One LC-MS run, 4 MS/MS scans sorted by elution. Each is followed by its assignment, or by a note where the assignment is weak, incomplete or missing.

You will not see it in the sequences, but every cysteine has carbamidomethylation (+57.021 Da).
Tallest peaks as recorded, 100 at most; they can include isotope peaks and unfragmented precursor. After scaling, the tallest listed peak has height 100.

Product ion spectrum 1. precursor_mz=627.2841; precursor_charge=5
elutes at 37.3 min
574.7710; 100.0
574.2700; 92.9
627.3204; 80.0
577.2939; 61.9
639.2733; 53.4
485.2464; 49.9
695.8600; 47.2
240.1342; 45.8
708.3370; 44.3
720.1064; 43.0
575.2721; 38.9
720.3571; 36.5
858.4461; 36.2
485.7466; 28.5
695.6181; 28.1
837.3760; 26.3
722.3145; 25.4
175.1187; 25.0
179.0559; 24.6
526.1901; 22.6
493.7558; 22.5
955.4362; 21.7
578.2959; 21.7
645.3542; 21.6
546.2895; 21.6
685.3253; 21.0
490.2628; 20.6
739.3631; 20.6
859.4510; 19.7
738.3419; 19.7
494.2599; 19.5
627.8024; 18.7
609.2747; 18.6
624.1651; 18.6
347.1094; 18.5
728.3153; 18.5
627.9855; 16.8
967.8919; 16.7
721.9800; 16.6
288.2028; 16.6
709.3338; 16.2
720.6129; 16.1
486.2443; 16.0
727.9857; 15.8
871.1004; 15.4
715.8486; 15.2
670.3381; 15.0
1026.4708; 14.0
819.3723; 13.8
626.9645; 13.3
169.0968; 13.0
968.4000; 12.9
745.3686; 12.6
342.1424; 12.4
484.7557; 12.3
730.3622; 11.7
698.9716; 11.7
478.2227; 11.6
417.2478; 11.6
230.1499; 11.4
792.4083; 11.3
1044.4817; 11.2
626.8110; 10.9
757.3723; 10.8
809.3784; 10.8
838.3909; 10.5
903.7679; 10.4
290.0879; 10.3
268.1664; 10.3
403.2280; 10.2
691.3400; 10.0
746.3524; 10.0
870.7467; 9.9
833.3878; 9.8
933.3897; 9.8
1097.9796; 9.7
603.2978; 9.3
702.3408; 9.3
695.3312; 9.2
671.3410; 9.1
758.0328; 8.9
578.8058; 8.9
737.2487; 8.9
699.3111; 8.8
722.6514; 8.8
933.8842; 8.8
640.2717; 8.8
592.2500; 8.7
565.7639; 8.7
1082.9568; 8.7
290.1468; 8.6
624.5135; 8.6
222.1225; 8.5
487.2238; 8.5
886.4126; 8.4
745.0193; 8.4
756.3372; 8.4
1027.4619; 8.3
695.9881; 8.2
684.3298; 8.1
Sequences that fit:
1) KTPEGRAS(+79.97)PALGSGHHDGSGDSLEMSSLDR as its M+1 isotope - moderate, 65%
2) KTPEGRASPALGSGHHDGS(+79.97)GDSLEMSSLDR as its M+1 isotope - very weak, 10%
3) KTPEGRASPALGSGHHDGSGDS(+79.97)LEMSSLDR as its M+1 isotope - very weak, 10%
4) other - very weak, 15%
The peaks do not settle the modification site.
Measured neutral mass: 3131.384 Da (M+1 peak)
Assignments (best match): [(175.1187, "y1+"), (230.1499, "b2+"), (290.1468, "y2+"), (403.2280, "y3+"), (490.2628, "y4+"), (577.2939, "y5+"), (578.2959, "y5+ iso1"), (695.3312, "b14++"), (698.9716, "b21+++"), (699.3111, "b21+++ iso1"), (708.3370, "y6+"), (709.3338, "y6+ iso1"), (727.9857, "b22+++"), (728.3153, "b22+++ iso1"), (819.3723, "y7-H2O+"), (837.3760, "y7+"), (1082.9568, "b22-NH3++")]

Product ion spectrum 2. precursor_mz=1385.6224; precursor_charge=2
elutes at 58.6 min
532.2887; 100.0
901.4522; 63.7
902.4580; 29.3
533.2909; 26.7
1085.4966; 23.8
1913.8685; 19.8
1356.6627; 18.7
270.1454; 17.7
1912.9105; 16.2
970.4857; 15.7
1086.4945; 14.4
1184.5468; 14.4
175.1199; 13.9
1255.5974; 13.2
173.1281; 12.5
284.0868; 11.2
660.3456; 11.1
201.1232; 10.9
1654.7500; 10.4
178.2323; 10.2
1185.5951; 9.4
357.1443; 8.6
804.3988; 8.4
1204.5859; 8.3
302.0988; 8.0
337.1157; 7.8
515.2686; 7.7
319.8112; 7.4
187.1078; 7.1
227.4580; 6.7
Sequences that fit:
1) TVSVEGDAPGSDLSTAVDS(+79.97)PGSQPPYR as its M+1 isotope - very strong, 99%
Modified residues: phosphorylation on S19 | Species: Mus musculus | Measured neutral mass: 2769.230 Da (M+1 peak) | Order not shown by the fragments: T1-V2, S3-D12, L13-S19, G21-S22, P24-Y26
Assignments: [(173.1281, "a2+"), (175.1199, "y1+"), (187.1078, "int(VS)"), (201.1232, "b2+"), (270.1454, "b3-H2O+"), (284.0868, "int(EGD-H2O)"), (302.0988, "int(EGD)"), (532.2887, "y4+"), (533.2909, "y4+ iso1"), (660.3456, "y5+"), (804.3988, "y7+"), (901.4522, "y8+"), (902.4580, "y8+ iso1"), (1085.4966, "y10-H3PO4+"), (1086.4945, "y10-H3PO4+ iso1"), (1255.5974, "y12-H3PO4+"), (1356.6627, "y13-H3PO4+"), (1654.7500, "y15+"), (1912.9105, "y19-H3PO4+")]

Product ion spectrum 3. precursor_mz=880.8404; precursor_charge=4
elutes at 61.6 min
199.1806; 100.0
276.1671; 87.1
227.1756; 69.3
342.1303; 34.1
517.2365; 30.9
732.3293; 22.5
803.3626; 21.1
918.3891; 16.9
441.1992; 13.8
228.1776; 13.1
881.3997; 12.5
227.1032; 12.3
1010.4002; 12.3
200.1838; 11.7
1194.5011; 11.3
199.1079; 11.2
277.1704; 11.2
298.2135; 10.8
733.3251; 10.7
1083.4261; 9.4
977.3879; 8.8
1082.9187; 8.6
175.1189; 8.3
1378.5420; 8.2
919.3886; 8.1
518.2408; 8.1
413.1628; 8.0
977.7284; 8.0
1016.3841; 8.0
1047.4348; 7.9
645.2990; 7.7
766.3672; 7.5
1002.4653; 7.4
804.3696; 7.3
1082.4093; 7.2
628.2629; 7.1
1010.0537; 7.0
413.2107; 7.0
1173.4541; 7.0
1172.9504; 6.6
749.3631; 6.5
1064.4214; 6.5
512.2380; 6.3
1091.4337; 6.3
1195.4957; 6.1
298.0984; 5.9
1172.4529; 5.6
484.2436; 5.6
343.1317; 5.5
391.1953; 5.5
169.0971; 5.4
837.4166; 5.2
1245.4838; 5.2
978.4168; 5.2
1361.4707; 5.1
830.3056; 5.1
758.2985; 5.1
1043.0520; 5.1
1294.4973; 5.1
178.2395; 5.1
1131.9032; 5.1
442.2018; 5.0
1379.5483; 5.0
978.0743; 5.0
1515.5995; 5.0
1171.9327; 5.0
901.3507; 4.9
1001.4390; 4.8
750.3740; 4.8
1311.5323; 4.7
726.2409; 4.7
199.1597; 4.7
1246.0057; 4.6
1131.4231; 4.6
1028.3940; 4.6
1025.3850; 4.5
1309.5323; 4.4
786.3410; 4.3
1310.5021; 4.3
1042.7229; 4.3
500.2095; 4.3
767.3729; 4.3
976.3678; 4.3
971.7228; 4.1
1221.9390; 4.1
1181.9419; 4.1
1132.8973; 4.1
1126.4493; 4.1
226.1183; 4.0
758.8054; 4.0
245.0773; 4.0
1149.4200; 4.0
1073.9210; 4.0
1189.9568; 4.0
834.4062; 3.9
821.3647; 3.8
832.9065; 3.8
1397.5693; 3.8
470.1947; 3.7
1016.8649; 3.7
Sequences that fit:
1) LLAPEDVKQS(+79.97)PDEFCHS(+79.97)DFEDASQGS(+79.97)DTR - very strong, 99%
Modified residues: phosphorylation on S10, phosphorylation on S17 and phosphorylation on S26 | Species: Mus musculus | Measured neutral mass: 3519.332 Da | Order not shown by the fragments: P4-E20, S23-S26
Assignments: [(169.0971, "int(AP)"), (175.1189, "y1+"), (199.1079, "int(PE-CO)"), (199.1806, "a2+"), (200.1838, "a2+ iso1"), (227.1032, "int(PE)"), (227.1756, "b2+"), (228.1776, "b2+ iso1"), (245.0773, "int(ED)"), (276.1671, "y2+"), (277.1704, "y2+ iso1"), (298.0984, "int(CH)"), (298.2135, "b3+"), (342.1303, "int(PED)"), (343.1317, "int(PED) iso1"), (391.1953, "y3+"), (441.1992, "int(PEDV)"), (442.2018, "int(PEDV) iso1"), (517.2365, "y5-H3PO4+"), (518.2408, "y5-H3PO4+ iso1"), (645.2990, "y6-H3PO4+"), (726.2409, "y6-NH3+"), (732.3293, "y7-H3PO4+"), (803.3626, "y8-H3PO4+"), (804.3696, "y8-H3PO4+ iso1"), (830.3056, "y7+"), (901.3507, "y8+"), (918.3891, "y9-H3PO4+"), (919.3886, "y9-H3PO4+ iso1"), (1016.3841, "y9+"), (1025.3850, "y17-H3PO4++"), (1047.4348, "y10-H3PO4+"), (1082.4093, "b27+++"), (1131.4231, "y19-H3PO4++"), (1194.5011, "y11-H3PO4+"), (1195.4957, "y11-H3PO4+ iso1"), (1309.5323, "y12-H3PO4+"), (1310.5021, "b21++")]

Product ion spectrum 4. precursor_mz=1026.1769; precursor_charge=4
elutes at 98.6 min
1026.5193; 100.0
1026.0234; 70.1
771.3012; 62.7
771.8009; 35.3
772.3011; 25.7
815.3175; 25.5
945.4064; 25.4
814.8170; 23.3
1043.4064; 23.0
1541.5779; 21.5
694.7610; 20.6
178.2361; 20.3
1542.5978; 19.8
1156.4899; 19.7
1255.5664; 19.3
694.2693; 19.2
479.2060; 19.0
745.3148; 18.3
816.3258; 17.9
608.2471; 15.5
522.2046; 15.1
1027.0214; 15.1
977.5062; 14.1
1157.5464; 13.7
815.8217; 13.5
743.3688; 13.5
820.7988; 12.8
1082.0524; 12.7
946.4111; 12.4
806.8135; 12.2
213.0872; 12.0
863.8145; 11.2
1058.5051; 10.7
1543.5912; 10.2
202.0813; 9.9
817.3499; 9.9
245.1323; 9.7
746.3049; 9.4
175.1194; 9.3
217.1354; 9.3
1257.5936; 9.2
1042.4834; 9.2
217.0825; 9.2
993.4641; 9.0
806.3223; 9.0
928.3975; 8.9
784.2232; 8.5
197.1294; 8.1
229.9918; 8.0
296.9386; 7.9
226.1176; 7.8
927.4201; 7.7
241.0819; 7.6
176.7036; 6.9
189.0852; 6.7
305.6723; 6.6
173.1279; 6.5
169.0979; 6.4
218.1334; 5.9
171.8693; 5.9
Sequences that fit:
1) TETRSS(+79.97)VSDLVNSLTSEMLMLSPGS(+79.97)EEDEAHEGCSR as its M+1 isotope - very weak, 30%
2) TETRS(+79.97)SVSDLVNSLTSEMLMLSPGS(+79.97)EEDEAHEGCSR as its M+1 isotope - very weak, 25%
3) T(+79.97)ETRSSVSDLVNSLTSEMLMLSPGS(+79.97)EEDEAHEGCSR as its M+1 isotope - very weak, 15%
4) TET(+79.97)RSSVSDLVNSLTSEMLMLSPGS(+79.97)EEDEAHEGCSR as its M+1 isotope - very weak, 15%
5) other - very weak, 15%
The peaks do not settle the modification site.
Species: Mus musculus | Measured neutral mass: 4100.678 Da (M+1 peak)
Assignments (best match): [(175.1194, "y1+"), (202.0813, "int(NS)"), (213.0872, "b2-H2O+"), (217.0825, "int(SE)"), (217.1354, "int(ML-CO)"), (245.1323, "int(ML)"), (479.2060, "y4+"), (522.2046, "b9++"), (608.2471, "y5+"), (694.2693, "y12-H3PO4++"), (743.3688, "b7-H3PO4+"), (745.3148, "y6+"), (771.3012, "y14-H3PO4++"), (771.8009, "y14-H3PO4++ iso1"), (772.3011, "y14-H3PO4++ iso2"), (814.8170, "y15-H3PO4++"), (815.3175, "y15-H3PO4++ iso1"), (815.8217, "y15-H3PO4++ iso2"), (816.3258, "y15-H3PO4++ iso3"), (863.8145, "y15++"), (928.3975, "b8+"), (1043.4064, "b9+"), (1058.5051, "b10-H3PO4+"), (1156.4899, "b10+"), (1255.5664, "b11+"), (1541.5779, "y14-H3PO4+")]

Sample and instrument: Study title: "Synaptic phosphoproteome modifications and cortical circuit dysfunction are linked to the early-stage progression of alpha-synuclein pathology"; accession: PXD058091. Origin (species): Mus musculus. The sample: strain: C57; material: sensorimotor cortex homogenate; treatment: alpha-synuclein preformed fibrils; time: 3 months post-injection; extract: phosphopeptide enrichment (PolyMAC). Cleaved with trypsin. The mass spectrometer used was Orbitrap Fusion Lumos, with HCD as the fragmentation method.